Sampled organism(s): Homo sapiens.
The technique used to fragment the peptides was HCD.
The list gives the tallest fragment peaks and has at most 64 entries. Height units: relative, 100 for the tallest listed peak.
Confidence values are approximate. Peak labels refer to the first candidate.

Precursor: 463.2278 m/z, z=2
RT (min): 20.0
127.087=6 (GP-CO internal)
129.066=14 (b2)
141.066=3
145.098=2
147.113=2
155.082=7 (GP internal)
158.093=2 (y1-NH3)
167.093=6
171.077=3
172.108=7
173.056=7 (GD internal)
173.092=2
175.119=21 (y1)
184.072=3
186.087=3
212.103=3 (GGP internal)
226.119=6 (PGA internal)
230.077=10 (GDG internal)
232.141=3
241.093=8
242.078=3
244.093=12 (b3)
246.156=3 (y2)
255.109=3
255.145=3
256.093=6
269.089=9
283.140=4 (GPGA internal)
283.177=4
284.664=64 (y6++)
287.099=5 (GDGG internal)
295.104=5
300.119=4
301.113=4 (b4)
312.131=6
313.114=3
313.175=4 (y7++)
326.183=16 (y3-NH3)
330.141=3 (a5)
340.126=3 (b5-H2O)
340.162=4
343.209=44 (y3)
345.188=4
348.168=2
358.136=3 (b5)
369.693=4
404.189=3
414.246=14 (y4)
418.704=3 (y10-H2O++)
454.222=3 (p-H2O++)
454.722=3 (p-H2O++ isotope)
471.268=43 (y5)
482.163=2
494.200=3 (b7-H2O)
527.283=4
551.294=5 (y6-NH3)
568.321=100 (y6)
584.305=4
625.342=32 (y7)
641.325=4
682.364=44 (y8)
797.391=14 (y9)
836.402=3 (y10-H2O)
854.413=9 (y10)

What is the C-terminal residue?
R, arginine.

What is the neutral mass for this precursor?
924.441 Da, found by subtracting 1.00728 from the m/z and multiplying the difference by 2.

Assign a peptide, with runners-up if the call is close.
AGDGGPGAPAR
Match probability: 99%

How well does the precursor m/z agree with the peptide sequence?
Computed m/z 463.2279, giving -0.3 ppm error.

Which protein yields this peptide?
Sorting nexin-18 (SNX18, Q96RF0), residues 67 to 77.

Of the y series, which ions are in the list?
y1, y2, y3, y4, y5, y6, y7, y8, y9 and y10.